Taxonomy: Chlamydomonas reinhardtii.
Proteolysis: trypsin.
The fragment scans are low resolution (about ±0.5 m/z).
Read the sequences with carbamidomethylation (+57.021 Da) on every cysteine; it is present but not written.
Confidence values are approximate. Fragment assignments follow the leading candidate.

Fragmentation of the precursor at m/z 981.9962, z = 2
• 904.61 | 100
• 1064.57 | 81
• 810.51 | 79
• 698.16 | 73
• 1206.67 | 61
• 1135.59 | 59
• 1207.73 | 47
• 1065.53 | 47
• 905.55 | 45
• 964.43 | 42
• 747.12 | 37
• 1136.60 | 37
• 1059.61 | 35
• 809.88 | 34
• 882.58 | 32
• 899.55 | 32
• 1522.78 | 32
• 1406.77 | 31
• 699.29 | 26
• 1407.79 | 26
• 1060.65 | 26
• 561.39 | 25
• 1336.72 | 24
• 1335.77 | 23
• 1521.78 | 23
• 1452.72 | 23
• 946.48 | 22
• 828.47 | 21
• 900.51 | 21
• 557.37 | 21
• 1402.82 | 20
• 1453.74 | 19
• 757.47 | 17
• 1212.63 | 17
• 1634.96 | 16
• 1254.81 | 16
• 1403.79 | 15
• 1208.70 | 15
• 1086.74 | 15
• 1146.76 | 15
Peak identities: 561.39 (y5); 904.61 (y8 +PFV); 1064.57 (y9 +C); 1135.59 (y10 +A); 1206.67 (y11 +A); 1335.77 (y12 +E); 1406.77 (y13 +A); 1521.78 (y14 +D); 1634.96 (y15 +L); 557.37 (b5); 757.47 (b7 +AE); 828.47 (b8 +A); 899.55 (b9 +A); 1059.61 (b10 +C); 1402.82 (b13 +PFV); 810.51 (b8-H2O); 900.51 (b9 M+1); 905.55 (y8 M+1); 1060.65 (b10 M+1); 1065.53 (y9 M+1); 1136.60 (y10 M+1); 1207.73 (y11 M+1); 1403.79 (b13 M+1); 1407.79 (y13 M+1)
Matches: {"VTKLDAEAACPFVGESLR": 0.99}
Mods: only the fixed ones; Calculated mass: 1961.9881 Da; Explained intensity: 67%; From protein: Uroporphyrinogen decarboxylase (CHLRE_11g467700v5, A8JC21); Position in protein: 151-168; Species: Chlamydomonas reinhardtii; Precursor neutral mass: 1961.978 Da